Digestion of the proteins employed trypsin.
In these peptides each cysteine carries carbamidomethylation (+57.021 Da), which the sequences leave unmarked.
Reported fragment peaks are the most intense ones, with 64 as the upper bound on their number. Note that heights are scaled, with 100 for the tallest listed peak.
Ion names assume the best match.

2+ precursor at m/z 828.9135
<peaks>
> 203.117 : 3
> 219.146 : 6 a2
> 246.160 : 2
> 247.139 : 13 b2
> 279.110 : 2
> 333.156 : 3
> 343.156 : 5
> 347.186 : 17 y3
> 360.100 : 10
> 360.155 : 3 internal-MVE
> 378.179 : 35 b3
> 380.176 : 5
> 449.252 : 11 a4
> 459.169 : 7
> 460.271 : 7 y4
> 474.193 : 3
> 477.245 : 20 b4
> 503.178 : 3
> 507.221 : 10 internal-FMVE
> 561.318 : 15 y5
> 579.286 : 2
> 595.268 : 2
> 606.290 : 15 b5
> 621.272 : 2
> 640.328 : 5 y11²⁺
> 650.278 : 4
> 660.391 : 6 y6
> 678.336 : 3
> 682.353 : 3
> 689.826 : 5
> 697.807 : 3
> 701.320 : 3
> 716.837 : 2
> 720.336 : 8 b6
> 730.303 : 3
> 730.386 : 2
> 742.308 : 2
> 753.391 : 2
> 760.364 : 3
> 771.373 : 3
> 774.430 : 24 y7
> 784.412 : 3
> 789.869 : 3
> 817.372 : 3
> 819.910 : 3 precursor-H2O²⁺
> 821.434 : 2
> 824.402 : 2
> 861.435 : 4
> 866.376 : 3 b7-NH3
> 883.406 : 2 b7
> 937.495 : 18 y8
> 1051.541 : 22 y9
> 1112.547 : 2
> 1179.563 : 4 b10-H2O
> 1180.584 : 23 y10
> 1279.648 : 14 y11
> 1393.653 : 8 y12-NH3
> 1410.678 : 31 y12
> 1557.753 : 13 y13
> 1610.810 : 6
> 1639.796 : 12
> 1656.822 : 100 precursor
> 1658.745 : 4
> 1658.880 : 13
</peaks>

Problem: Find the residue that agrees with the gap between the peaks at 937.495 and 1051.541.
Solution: A gap of 114.046 fits asparagine (N), residue mass 114.043.

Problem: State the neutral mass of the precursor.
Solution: Computed: 1655.812 Da. Method: (m/z − 1.00728) × 2.

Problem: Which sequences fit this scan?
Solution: VFMVENYNVTLAEK, probability 99%

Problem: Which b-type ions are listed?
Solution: b2, b3, b4, b5, b6 and b7.

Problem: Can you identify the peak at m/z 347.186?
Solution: The ion observed at m/z 347.186 is y3. It represents the last 3 residues (AEK), charge 1+.